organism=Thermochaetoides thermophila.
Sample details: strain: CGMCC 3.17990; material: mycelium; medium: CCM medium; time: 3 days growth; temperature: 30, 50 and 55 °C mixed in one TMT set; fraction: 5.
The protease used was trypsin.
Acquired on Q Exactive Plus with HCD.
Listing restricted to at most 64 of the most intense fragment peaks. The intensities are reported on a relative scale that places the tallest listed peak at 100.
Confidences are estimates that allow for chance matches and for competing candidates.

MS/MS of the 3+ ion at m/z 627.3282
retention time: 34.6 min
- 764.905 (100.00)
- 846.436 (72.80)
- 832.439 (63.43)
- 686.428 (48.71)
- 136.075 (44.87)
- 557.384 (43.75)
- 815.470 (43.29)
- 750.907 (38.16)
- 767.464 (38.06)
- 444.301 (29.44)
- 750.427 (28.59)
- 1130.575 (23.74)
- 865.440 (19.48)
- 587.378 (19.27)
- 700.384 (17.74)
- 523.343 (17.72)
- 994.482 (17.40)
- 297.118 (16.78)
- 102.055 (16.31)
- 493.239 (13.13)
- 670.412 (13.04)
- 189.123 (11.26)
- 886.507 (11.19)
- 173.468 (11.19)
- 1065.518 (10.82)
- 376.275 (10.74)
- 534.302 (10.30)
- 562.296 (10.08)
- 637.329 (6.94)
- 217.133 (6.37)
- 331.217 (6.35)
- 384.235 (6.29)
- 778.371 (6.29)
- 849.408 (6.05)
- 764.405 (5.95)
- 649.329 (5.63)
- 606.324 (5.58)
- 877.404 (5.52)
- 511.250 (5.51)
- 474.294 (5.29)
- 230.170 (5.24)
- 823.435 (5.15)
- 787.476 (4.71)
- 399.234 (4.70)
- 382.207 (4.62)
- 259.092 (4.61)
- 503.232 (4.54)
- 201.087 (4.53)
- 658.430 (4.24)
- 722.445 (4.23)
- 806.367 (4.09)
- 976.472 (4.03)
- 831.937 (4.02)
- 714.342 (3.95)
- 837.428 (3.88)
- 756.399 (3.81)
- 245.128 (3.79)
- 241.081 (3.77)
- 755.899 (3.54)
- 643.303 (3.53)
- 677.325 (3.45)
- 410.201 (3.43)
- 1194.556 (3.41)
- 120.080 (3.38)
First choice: [+229.1629]-TLLEEAEDLREYIG, highly likely, 90%
Bonds covered: 12 of 13; Protein: V-type proton ATPase subunit a (CTHT_0006730, G0RYH7); Protein positions: 865-878; Taxon: Chaetomium thermophilum; Neutral mass: 1878.963 Da
Assigned peaks:
m/z 102.06: imm. E
m/z 136.08: imm. Y
m/z 189.12: y2
m/z 201.09: int(EA)
m/z 230.17: intact tag
m/z 241.08: int(EE-H2O)
m/z 259.09: int(EE)
m/z 331.22: b1
m/z 399.23: int(LRE)
m/z 444.30: b2
m/z 557.38: b3
m/z 562.30: int(LREY)
m/z 637.33: y5
m/z 658.43: a4
m/z 686.43: b4
m/z 700.38: b10²⁺
m/z 755.90: b11-H2O²⁺
m/z 756.40: b11-NH3²⁺
m/z 764.91: b11²⁺
m/z 787.48: a5
m/z 815.47: b5
m/z 837.43: b12-H2O²⁺
m/z 846.44: b12²⁺
m/z 865.44: y7
m/z 886.51: b6
m/z 976.47: y8-H2O
m/z 994.48: y8
m/z 1065.52: y9
m/z 1130.58: b8
m/z 1194.56: y10